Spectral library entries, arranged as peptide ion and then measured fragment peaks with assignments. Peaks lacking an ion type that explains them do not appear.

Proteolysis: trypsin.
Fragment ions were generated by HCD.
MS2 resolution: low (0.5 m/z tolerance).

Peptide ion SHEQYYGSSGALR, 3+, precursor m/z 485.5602
136.12   999 (imm. Y)
157.08   96 (y1-H2O)
175.07   222 (y1)
178.05   448 (b3 2+)
197.05   72 (a2)
225.13   280 (b2)
288.16   54 (y2)
354.04   163 (b3)
416.19   125 (y4)
482.22   187 (b4)
503.17   210 (y5)
590.28   110 (y6)
645.23   223 (b5)
647.30   455 (y7)
648.15   87 (y7 isotope)
810.33   66 (y8)
Estimated confidence: near certain